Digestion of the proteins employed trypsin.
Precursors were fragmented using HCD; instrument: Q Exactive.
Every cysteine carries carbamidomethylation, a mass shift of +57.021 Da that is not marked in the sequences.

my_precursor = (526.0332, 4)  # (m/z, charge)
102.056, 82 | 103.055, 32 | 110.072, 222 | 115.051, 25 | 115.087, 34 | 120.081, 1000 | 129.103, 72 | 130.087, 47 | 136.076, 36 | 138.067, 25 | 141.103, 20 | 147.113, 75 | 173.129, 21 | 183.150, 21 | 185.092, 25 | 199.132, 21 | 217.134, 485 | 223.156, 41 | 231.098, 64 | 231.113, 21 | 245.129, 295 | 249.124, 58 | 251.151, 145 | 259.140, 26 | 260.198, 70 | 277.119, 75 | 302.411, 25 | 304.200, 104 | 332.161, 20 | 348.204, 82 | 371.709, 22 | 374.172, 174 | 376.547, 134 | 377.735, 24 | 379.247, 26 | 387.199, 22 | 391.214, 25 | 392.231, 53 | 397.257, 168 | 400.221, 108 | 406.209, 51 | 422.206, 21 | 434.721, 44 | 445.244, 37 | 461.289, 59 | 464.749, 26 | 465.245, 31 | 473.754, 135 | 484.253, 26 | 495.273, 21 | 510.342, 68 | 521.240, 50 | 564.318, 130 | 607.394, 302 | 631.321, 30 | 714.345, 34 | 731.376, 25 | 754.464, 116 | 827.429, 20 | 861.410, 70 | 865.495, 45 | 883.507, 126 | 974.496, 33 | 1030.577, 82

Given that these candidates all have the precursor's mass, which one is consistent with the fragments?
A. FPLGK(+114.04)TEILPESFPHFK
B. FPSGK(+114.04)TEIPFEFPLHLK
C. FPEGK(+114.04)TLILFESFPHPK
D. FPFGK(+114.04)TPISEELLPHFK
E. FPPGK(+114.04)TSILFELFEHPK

Answer: B
Totals of matched b and y ions: 2 for A, 18 for B, 3 for C, 5 for D and 2 for E.

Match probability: 99%
Peak assignments: 120.081 (immonium F), 217.134 (a2), 607.394 (y5), 245.129 (b2), 110.072 (immonium H), 374.172 (int PFE), 397.257 (y3), 251.151 (int LH), 376.547 (y9+++), 564.318 (y9++), 883.507 (y7), 754.464 (y6), 304.200 (y5++), 102.056 (immonium E), 1030.577 (y8), 348.204 (int PLH), 277.119 (int FE), 147.113 (y1), 129.103 (y1-H2O), 861.410 (b7), 260.198 (y2), 510.342 (y4), 231.098 (int TE), 461.289 (int PLHL), 249.124 (int FE-CO), 521.240 (int PFEF), 130.087 (y1-NH3), 865.495 (y7-H2O), 223.156 (int LH-CO), 714.345 (int PSGK(+114.04)TE), 974.496 (b8), 631.321 (b5), 379.247 (y3-H2O), 484.253 (int PSGK(+114.04)), 731.376 (int PFEFPL), 185.092 (int PS), 377.735 (y6++), 387.199 (int SGK(+114.04)), 495.273 (int FPLH), 422.206 (b7-H2O++), 199.132 (y3++), 332.161 (b3)